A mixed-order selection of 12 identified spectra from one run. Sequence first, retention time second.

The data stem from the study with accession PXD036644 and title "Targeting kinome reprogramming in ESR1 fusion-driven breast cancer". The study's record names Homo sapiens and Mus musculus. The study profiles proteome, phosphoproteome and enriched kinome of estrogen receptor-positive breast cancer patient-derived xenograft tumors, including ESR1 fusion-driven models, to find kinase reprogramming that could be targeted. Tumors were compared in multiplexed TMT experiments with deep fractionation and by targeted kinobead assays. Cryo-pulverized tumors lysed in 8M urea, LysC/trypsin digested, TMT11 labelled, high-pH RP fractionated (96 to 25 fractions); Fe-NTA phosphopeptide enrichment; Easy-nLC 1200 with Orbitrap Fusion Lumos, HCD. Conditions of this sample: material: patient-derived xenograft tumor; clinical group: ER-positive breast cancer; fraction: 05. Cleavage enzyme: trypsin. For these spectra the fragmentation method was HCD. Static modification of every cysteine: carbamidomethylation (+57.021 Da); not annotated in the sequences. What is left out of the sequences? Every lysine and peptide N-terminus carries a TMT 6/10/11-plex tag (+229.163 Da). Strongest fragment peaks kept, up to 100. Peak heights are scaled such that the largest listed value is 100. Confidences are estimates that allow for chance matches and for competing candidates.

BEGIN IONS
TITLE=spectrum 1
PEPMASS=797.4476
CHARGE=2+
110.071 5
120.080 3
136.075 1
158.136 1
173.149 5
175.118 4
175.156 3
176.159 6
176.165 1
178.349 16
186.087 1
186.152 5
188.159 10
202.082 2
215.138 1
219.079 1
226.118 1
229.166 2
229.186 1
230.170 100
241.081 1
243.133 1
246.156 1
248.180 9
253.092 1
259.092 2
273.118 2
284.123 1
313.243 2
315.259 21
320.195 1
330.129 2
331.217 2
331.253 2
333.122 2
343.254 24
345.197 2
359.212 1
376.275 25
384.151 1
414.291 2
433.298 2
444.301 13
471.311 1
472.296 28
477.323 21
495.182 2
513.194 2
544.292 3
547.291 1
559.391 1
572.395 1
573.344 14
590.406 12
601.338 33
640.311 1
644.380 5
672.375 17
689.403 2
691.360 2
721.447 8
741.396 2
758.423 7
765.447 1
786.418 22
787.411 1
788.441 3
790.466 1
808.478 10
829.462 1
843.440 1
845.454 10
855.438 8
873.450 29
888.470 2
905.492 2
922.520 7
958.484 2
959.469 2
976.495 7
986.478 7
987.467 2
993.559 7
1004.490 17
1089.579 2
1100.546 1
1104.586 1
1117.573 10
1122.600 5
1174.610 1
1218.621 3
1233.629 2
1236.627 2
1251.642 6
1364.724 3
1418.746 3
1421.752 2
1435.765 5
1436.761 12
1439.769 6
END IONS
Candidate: LEEANSMLTK
Probability: 0.99
Fragment ions: 186.087 -> int AN, 202.082 -> int NS, 215.138 -> int LT, 219.079 -> int SM, 230.170 -> cleaved tag, 241.081 -> int EE-H2O, 259.092 -> int EE, 273.118 -> int ANS, 315.259 -> a1, 330.129 -> int EEA, 333.122 -> int NSM, 343.254 -> b1, 376.275 -> y1, 444.301 -> a2, 472.296 -> b2, 477.323 -> y2, 572.395 -> y3-H2O, 573.344 -> a3, 590.406 -> y3, 601.338 -> b3, 644.380 -> a4, 672.375 -> b4, 721.447 -> y4, 758.423 -> a5, 786.418 -> b5, 788.441 -> prec-H2O++, 790.466 -> y5-H2O, 808.478 -> y5, 845.454 -> a6, 855.438 -> b6-H2O, 873.450 -> b6, 905.492 -> y6-NH3, 922.520 -> y6, 976.495 -> a7, 986.478 -> b7-H2O, 987.467 -> b7-NH3, 993.559 -> y7, 1004.490 -> b7, 1089.579 -> a8, 1100.546 -> b8-NH3, 1104.586 -> y8-H2O, 1117.573 -> b8, 1122.600 -> y8, 1218.621 -> b9, 1233.629 -> y9-H2O, 1251.642 -> y9
Retention time: 60.3 min

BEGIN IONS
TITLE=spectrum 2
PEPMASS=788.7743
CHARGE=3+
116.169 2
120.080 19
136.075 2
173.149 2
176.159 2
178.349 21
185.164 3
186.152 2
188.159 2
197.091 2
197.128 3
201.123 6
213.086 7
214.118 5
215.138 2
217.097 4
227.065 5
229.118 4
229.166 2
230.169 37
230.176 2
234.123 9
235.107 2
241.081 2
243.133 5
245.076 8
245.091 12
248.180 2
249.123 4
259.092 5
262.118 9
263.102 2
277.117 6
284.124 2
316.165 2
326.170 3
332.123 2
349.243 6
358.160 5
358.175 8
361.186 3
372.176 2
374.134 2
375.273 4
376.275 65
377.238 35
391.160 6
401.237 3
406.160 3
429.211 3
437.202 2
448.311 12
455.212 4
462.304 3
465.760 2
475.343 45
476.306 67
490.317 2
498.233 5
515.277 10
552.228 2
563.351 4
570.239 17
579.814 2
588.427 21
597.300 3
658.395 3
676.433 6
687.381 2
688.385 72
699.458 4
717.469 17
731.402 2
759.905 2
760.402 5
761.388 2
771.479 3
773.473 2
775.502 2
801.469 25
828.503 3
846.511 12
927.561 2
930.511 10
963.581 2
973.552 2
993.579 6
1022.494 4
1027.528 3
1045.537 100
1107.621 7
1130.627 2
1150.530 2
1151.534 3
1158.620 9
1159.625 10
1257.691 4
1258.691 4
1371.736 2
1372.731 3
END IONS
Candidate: FVPDLEDIVNFEELVK
Probability: 0.99
Fragment ions: 120.080 -> immonium F, 197.128 -> int VP, 201.123 -> int DL-CO, 213.086 -> int PD, 214.118 -> int VN, 215.138 -> int LE-CO, 227.065 -> int ED-H2O, 229.118 -> int DL, 230.169 -> cleaved tag, 234.123 -> int NF-CO, 241.081 -> int EE-H2O, 243.133 -> int LE, 245.076 -> int ED, 249.123 -> int FE-CO, 259.092 -> int EE, 262.118 -> int NF, 277.117 -> int FE, 326.170 -> int PDL, 349.243 -> a1, 358.160 -> int DLE, 361.186 -> int VNF, 372.176 -> int EEL, 376.275 -> y1, 377.238 -> b1, 391.160 -> int NFE, 406.160 -> int FEE, 448.311 -> a2, 455.212 -> int PDLE, 475.343 -> y2, 476.306 -> b2, 570.239 -> int PDLED, 588.427 -> y3, 688.385 -> b4, 699.458 -> y4-H2O, 717.469 -> y4, 773.473 -> a5, 801.469 -> b5, 828.503 -> y5-H2O, 846.511 -> y5, 930.511 -> b6, 993.579 -> y6, 1027.528 -> b7-H2O, 1045.537 -> b7, 1107.621 -> y7, 1130.627 -> a8, 1158.620 -> b8, 1159.625 -> b8 isotope, 1257.691 -> b9, 1258.691 -> b9 isotope, 1371.736 -> b10, 1372.731 -> b10 isotope
Retention time: 102.4 min

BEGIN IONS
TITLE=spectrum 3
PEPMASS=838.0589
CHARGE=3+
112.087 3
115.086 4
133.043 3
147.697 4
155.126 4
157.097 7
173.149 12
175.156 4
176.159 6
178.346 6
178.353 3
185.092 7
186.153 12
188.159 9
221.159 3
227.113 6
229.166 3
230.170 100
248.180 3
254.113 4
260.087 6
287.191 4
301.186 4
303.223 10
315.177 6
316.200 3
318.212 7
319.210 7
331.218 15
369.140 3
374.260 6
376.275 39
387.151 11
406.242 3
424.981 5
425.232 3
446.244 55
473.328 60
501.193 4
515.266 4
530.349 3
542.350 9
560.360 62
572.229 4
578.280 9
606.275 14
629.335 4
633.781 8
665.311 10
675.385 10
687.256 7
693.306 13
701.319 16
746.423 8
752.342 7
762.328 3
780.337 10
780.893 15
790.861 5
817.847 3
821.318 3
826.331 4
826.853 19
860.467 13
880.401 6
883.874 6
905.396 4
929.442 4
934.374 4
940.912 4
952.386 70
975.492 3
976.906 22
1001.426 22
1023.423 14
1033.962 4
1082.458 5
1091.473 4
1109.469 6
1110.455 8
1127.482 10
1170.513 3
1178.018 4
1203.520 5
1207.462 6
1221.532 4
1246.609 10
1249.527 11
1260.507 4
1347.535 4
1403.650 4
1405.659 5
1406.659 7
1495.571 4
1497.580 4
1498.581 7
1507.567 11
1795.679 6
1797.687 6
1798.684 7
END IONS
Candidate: TDCSSGDASRPSSDNADSPK
Probability: 0.99
Fragment ions: 112.087 -> immonium R-NH3, 133.043 -> immonium C(cam), 157.097 -> int PS-CO, 185.092 -> int PS, 230.170 -> cleaved tag, 260.087 -> int SGD, 303.223 -> a1, 315.177 -> int ASR, 331.218 -> b1, 376.275 -> y1, 387.151 -> int PSSD, 446.244 -> b2, 473.328 -> y2, 501.193 -> int PSSDN, 542.350 -> y3-H2O, 560.360 -> y3, 572.229 -> int PSSDNA, 578.280 -> a3, 606.275 -> b3, 633.781 -> b10++, 665.311 -> a4, 675.385 -> y4, 693.306 -> b4, 746.423 -> y5, 752.342 -> a5, 762.328 -> b5-H2O, 780.337 -> b5, 780.893 -> y13++, 817.847 -> b14-H2O++, 826.853 -> b14++, 860.467 -> y6, 883.874 -> b15++, 934.374 -> b7-H2O, 952.386 -> b7, 975.492 -> y7, 976.906 -> b17++, 1023.423 -> b8, 1033.962 -> y18++, 1082.458 -> a9, 1091.473 -> y19++, 1110.455 -> b9, 1246.609 -> y10, 1249.527 -> b10-NH3
Retention time: 26.7 min

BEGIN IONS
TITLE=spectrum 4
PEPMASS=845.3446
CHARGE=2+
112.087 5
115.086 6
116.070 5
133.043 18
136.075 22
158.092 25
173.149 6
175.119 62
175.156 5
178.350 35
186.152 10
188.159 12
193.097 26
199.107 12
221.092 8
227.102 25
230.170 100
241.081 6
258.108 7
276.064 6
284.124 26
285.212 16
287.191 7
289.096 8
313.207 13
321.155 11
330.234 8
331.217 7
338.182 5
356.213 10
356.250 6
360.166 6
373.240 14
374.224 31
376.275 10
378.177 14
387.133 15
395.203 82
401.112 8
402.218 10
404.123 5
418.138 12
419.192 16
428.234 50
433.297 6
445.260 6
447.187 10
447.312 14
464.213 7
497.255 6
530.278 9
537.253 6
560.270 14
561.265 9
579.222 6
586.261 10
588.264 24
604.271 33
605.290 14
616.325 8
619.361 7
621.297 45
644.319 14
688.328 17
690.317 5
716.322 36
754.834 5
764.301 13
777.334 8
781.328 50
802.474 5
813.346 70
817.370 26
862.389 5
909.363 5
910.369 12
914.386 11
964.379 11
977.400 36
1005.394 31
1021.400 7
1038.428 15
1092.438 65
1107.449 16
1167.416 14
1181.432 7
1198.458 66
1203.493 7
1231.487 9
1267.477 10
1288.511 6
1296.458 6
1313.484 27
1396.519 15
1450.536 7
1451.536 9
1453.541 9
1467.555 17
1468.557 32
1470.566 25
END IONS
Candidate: M[+15.9949]DCQECPEGYR
Probability: 0.99
Fragment ions: 112.087 -> immonium R-NH3, 133.043 -> immonium C(cam), 136.075 -> immonium Y, 158.092 -> y1-NH3, 175.119 -> y1, 230.170 -> cleaved tag, 284.124 -> int PEG, 321.155 -> y2-NH3, 338.182 -> y2, 378.177 -> y3-NH3, 387.133 -> int ECP, 395.203 -> y3, 404.123 -> int DCQ, 418.138 -> int CQE, 428.234 -> b2-CH4SO, 447.187 -> int PEGY, 588.264 -> b3-CH4SO, 604.271 -> y5-NH3, 621.297 -> y5, 716.322 -> b4-CH4SO, 764.301 -> y6-NH3, 781.328 -> y6, 813.346 -> prec-CH4SO++, 909.363 -> b5, 910.369 -> y7, 1005.394 -> b6-CH4SO, 1021.400 -> y8-NH3, 1038.428 -> y8, 1181.432 -> y9-NH3, 1198.458 -> y9, 1231.487 -> b8-CH4SO, 1288.511 -> b9-CH4SO, 1296.458 -> y10-NH3, 1313.484 -> y10
Retention time: 28.1 min

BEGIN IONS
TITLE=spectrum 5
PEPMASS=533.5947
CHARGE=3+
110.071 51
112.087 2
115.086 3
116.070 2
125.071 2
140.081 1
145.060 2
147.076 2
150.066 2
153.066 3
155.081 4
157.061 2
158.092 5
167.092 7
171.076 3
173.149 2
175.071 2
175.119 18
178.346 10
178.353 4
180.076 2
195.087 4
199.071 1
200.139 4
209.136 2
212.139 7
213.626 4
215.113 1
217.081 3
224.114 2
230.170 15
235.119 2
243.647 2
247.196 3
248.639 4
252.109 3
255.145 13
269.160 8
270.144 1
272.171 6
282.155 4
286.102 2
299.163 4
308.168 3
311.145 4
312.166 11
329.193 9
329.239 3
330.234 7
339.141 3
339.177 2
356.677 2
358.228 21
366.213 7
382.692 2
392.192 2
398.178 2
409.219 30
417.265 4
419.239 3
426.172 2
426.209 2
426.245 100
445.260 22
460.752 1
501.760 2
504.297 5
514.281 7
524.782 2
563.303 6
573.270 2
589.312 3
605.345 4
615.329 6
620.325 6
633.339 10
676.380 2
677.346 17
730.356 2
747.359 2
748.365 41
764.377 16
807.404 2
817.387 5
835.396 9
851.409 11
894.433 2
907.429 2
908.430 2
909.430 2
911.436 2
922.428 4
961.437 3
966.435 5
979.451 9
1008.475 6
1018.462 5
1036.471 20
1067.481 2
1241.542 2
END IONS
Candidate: QSSTDSSGGHPGPR
Probability: 0.99
Fragment ions: 110.071 -> immonium H, 112.087 -> immonium R-NH3, 145.060 -> int SG, 147.076 -> int SS-CO, 155.081 -> int PG, 157.061 -> int SS-H2O, 158.092 -> y1-NH3, 167.092 -> int GH-CO, 175.071 -> int SS, 175.119 -> y1, 195.087 -> int GH, 199.071 -> int TD-H2O, 213.626 -> y4++, 217.081 -> int TD, 230.170 -> cleaved tag, 235.119 -> int HP, 252.109 -> int GGH, 255.145 -> y2-NH3, 272.171 -> y2, 282.155 -> y5++, 312.166 -> y3-NH3, 329.193 -> y3, 330.234 -> a1, 339.141 -> int SGGH, 339.177 -> y7++, 358.228 -> b1, 382.692 -> y8++, 409.219 -> y4-NH3, 417.265 -> a2, 426.209 -> y9++, 426.245 -> y4, 445.260 -> b2, 504.297 -> a3, 514.281 -> b3-H2O, 563.303 -> y5, 605.345 -> a4, 615.329 -> b4-H2O, 620.325 -> y6, 633.339 -> b4, 677.346 -> y7, 730.356 -> b5-H2O, 747.359 -> y8-NH3, 748.365 -> b5, 764.377 -> y8, 807.404 -> a6, 817.387 -> b6-H2O, 835.396 -> b6, 851.409 -> y9, 894.433 -> a7, 922.428 -> b7, 961.437 -> b8-H2O, 966.435 -> y10, 979.451 -> b8, 1008.475 -> a9, 1018.462 -> b9-H2O, 1036.471 -> b9, 1067.481 -> y11, 1241.542 -> y13
Retention time: 19.8 min

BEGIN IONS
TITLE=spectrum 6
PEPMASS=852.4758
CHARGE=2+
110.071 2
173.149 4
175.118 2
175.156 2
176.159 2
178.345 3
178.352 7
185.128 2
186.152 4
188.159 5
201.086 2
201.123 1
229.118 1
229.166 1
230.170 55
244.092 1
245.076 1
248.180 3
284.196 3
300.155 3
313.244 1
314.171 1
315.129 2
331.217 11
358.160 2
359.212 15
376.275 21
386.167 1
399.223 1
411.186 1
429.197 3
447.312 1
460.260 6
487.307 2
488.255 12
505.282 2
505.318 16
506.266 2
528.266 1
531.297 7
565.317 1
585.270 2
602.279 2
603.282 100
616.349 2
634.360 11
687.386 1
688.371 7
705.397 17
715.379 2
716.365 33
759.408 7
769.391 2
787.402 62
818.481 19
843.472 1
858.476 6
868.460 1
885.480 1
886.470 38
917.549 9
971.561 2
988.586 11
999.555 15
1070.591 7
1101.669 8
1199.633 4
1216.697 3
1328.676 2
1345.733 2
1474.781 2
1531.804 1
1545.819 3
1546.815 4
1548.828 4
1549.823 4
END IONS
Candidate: EEDIAVLAEEK
Probability: 0.99
Fragment ions: 185.128 -> int IA, 201.086 -> int AE, 201.123 -> int DI-CO, 229.118 -> int DI, 230.170 -> cleaved tag, 245.076 -> int ED, 284.196 -> int IAV, 300.155 -> int DIA, 314.171 -> int LAE, 331.217 -> a1, 358.160 -> int EDI, 359.212 -> b1, 376.275 -> y1, 399.223 -> int DIAV, 429.197 -> int EDIA, 460.260 -> a2, 487.307 -> y2-H2O, 488.255 -> b2, 505.318 -> y2, 585.270 -> b3-H2O, 603.282 -> b3, 616.349 -> y3-H2O, 634.360 -> y3, 687.386 -> y4-H2O, 688.371 -> y4-NH3, 705.397 -> y4, 716.365 -> b4, 759.408 -> a5, 769.391 -> b5-H2O, 787.402 -> b5, 818.481 -> y5, 843.472 -> prec-H2O++, 858.476 -> a6, 868.460 -> b6-H2O, 886.470 -> b6, 917.549 -> y6, 971.561 -> y7-NH3, 988.586 -> y7, 999.555 -> b7, 1070.591 -> b8, 1101.669 -> y8, 1199.633 -> b9, 1216.697 -> y9, 1328.676 -> b10, 1345.733 -> y10
Retention time: 69.3 min

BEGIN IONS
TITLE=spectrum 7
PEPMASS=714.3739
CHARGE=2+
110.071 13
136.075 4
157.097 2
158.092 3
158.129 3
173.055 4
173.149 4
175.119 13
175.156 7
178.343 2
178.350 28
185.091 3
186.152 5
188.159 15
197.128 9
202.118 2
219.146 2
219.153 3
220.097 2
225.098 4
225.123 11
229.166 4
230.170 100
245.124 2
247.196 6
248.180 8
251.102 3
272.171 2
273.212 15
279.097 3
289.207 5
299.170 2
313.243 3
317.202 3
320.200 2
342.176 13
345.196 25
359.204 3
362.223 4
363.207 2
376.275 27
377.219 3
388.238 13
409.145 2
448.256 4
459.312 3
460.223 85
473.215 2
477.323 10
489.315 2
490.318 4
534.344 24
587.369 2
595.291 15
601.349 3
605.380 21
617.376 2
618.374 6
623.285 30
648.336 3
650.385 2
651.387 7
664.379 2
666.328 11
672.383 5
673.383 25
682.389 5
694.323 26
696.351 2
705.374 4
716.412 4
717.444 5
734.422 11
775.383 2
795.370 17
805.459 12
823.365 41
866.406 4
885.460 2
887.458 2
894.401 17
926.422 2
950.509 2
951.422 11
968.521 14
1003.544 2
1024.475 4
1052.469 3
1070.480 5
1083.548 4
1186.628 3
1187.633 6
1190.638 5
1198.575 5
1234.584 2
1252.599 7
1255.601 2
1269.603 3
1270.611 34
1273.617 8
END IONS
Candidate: DDYAEAGTK
Probability: 0.99
Fragment ions: 136.075 -> immonium Y, 230.170 -> cleaved tag, 251.102 -> int DY-CO, 279.097 -> int DY, 317.202 -> a1, 345.196 -> b1, 359.204 -> y5-NH3++, 376.275 -> y1, 459.312 -> y2-H2O, 460.223 -> b2, 477.323 -> y2, 534.344 -> y3, 587.369 -> y4-H2O, 595.291 -> a3, 605.380 -> y4, 623.285 -> b3, 666.328 -> a4, 694.323 -> b4, 705.374 -> prec-H2O++, 716.412 -> y5-H2O, 734.422 -> y5, 795.370 -> a5, 805.459 -> y6, 823.365 -> b5, 866.406 -> a6, 894.401 -> b6, 950.509 -> y7-H2O, 951.422 -> b7, 968.521 -> y7, 1024.475 -> a8, 1052.469 -> b8, 1083.548 -> y8
Retention time: 33.8 min

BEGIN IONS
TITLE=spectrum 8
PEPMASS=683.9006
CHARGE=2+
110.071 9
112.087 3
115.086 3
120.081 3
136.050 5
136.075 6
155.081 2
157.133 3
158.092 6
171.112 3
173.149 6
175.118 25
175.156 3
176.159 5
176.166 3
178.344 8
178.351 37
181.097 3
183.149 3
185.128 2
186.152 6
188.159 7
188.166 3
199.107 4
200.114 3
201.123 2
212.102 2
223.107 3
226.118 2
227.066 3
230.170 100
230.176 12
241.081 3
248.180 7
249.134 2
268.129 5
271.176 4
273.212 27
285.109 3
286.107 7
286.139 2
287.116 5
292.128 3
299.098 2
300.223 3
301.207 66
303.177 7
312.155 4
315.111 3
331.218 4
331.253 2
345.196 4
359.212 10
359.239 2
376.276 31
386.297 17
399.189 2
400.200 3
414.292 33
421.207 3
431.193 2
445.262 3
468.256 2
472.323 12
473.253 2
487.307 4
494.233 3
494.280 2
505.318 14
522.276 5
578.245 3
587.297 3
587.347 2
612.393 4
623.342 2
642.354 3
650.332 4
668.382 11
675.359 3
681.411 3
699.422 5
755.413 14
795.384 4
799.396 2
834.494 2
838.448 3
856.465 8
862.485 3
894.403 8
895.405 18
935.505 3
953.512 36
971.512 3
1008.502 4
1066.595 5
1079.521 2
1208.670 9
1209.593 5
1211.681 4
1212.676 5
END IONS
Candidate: ALPTSYEK
Probability: 0.99
Fragment ions: 136.075 -> immonium Y, 230.170 -> cleaved tag, 268.129 -> int PTS-H2O, 273.212 -> a1, 286.139 -> int PTS, 301.207 -> b1, 376.276 -> y1, 386.297 -> a2, 414.292 -> b2, 468.256 -> y6-H2O++, 487.307 -> y2-H2O, 505.318 -> y2, 578.245 -> int PTSYE, 612.393 -> b4, 668.382 -> y3, 681.411 -> b5-H2O, 699.422 -> b5, 755.413 -> y4, 834.494 -> a6, 838.448 -> y5-H2O, 856.465 -> y5, 862.485 -> b6, 935.505 -> y6-H2O, 953.512 -> y6, 1066.595 -> y7
Retention time: 46.9 min

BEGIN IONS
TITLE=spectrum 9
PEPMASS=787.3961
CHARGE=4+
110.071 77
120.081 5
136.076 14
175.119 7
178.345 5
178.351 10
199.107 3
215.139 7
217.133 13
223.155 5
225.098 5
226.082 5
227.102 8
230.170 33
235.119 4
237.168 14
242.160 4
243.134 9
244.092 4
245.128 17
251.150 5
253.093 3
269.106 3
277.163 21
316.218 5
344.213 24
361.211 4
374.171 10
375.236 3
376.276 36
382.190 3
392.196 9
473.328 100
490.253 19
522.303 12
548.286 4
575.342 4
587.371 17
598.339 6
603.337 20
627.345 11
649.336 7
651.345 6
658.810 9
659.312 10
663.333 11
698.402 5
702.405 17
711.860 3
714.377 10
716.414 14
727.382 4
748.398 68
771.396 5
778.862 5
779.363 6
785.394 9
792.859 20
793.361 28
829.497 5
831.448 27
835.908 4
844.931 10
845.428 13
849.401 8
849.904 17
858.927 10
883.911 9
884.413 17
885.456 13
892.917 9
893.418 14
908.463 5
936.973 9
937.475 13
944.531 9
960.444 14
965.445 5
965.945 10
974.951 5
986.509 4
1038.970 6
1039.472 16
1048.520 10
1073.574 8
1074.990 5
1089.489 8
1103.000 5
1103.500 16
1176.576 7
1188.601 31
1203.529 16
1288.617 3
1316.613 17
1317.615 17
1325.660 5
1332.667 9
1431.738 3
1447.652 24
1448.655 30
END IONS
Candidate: NPWSMDENLMHISYEAGILENPK
Probability: 0.99
Fragment ions: 110.071 -> immonium H, 136.076 -> immonium Y, 215.139 -> int LE-CO, 223.155 -> int HI-CO, 226.082 -> int EN-H2O, 230.170 -> cleaved tag, 237.168 -> y2++, 243.134 -> int LE, 244.092 -> int EN, 251.150 -> int HI, 269.106 -> int MH, 316.218 -> a1, 344.213 -> b1, 376.276 -> y1, 382.190 -> int LMH, 473.328 -> y2, 587.371 -> y3, 627.345 -> b3, 698.402 -> y4-H2O, 714.377 -> b4, 716.414 -> y4, 792.859 -> b11++, 793.361 -> b11++ isotope, 829.497 -> y5, 849.401 -> b12++, 883.911 -> b13-H2O++, 884.413 -> b13-H2O++ isotope, 892.917 -> b13++, 893.418 -> b13++ isotope, 960.444 -> b6, 965.445 -> b14-H2O++, 965.945 -> b14-NH3++, 1038.970 -> b15++, 1089.489 -> b7, 1103.000 -> b17++, 1203.529 -> b8, 1288.617 -> a9, 1316.613 -> b9, 1317.615 -> b9 isotope, 1447.652 -> b10, 1448.655 -> b10 isotope
Retention time: 96.1 min

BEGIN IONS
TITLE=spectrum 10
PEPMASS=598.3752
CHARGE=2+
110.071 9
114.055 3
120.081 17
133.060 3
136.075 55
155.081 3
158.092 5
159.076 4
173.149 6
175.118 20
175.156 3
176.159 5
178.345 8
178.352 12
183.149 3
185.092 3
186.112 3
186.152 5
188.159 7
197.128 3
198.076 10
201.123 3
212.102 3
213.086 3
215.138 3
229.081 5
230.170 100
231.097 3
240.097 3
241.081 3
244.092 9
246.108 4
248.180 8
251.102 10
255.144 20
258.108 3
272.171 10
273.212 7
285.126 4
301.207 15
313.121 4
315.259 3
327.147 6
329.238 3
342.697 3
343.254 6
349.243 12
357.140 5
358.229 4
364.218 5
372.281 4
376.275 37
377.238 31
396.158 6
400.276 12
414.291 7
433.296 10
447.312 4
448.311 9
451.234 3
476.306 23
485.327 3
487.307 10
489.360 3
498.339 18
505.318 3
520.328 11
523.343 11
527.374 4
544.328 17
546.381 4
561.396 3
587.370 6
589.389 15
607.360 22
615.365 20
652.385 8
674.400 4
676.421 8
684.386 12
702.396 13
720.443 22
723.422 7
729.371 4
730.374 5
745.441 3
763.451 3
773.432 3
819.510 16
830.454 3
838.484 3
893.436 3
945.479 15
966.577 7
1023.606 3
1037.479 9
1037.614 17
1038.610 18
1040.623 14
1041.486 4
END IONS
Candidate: FVLSSGK
Probability: 0.99
Fragment ions: 120.081 -> immonium F, 230.170 -> cleaved tag, 349.243 -> a1, 376.275 -> y1, 377.238 -> b1, 433.296 -> y2, 448.311 -> a2, 476.306 -> b2, 520.328 -> y3, 561.396 -> a3, 589.389 -> b3, 607.360 -> y4, 676.421 -> b4, 720.443 -> y5, 745.441 -> b5-H2O, 763.451 -> b5, 819.510 -> y6
Retention time: 103.2 min

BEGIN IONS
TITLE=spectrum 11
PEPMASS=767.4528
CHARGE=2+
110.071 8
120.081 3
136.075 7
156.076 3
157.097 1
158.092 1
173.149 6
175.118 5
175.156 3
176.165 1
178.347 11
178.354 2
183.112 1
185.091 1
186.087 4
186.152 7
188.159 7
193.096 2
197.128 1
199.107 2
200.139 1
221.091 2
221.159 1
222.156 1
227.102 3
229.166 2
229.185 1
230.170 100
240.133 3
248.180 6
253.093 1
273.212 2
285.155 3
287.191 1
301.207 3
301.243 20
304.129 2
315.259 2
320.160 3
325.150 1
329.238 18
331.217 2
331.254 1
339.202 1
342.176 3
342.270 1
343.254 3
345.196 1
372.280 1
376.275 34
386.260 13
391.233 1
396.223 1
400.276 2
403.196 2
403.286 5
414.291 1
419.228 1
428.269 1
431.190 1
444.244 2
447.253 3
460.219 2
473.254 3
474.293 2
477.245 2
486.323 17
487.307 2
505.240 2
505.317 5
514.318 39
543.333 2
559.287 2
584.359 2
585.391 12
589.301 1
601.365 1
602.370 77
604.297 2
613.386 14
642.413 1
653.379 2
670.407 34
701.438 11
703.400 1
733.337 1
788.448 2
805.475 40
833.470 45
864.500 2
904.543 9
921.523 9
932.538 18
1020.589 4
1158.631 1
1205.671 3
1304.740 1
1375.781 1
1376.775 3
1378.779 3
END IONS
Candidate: VGQVGYVPEK
Probability: 0.99
Fragment ions: 136.075 -> immonium Y, 157.097 -> int VG, 158.092 -> int GQ-CO, 186.087 -> int GQ, 193.096 -> int GY-CO, 197.128 -> int VP, 199.107 -> int PE-CO, 221.091 -> int GY, 227.102 -> int PE, 230.170 -> cleaved tag, 285.155 -> int GQV, 301.243 -> a1, 320.160 -> int VGY, 329.238 -> b1, 342.176 -> int GQVG, 376.275 -> y1, 386.260 -> b2, 419.228 -> int VGYV, 486.323 -> a3, 487.307 -> y2-H2O, 505.317 -> y2, 514.318 -> b3, 584.359 -> y3-H2O, 585.391 -> a4, 602.370 -> y3, 613.386 -> b4, 642.413 -> a5, 653.379 -> b5-NH3, 670.407 -> b5, 701.438 -> y4, 805.475 -> a6, 833.470 -> b6, 864.500 -> y5, 904.543 -> a7, 921.523 -> y6, 932.538 -> b7, 1020.589 -> y7, 1158.631 -> b9, 1205.671 -> y9
Retention time: 51.9 min

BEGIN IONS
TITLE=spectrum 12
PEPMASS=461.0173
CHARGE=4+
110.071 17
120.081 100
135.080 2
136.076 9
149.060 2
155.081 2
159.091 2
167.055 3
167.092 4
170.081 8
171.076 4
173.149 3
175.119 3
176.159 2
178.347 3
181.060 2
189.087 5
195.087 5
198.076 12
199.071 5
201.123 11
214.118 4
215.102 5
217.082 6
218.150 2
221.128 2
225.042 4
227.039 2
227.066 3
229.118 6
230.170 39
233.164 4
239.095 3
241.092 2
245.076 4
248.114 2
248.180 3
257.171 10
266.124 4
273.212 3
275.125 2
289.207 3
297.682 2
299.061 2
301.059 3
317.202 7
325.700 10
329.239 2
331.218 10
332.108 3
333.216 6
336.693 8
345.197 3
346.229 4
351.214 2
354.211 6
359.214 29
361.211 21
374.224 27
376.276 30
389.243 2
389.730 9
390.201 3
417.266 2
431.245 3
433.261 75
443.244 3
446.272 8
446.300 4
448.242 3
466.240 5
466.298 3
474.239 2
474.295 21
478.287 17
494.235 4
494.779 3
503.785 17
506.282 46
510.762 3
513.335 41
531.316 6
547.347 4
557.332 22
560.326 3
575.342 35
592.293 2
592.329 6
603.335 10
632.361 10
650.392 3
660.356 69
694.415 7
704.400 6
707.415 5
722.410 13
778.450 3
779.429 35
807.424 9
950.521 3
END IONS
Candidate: MITFIDLAGHHK
Probability: 0.99
Fragment ions: 110.071 -> immonium H, 120.081 -> immonium F, 230.170 -> cleaved tag, 257.171 -> y2++, 266.124 -> int AGH, 325.700 -> y3++, 333.216 -> a1, 354.211 -> y4++, 361.211 -> b1, 376.276 -> y1, 389.730 -> y5++, 446.272 -> y6++, 446.300 -> a2, 474.295 -> b2, 494.779 -> y7-H2O++, 503.785 -> y7++, 513.335 -> y2, 547.347 -> a3, 557.332 -> b3-H2O, 560.326 -> y8++, 575.342 -> b3, 650.392 -> y3, 694.415 -> a4, 704.400 -> b4-H2O, 707.415 -> y4, 722.410 -> b4, 778.450 -> y5, 950.521 -> b6
Retention time: 73.8 min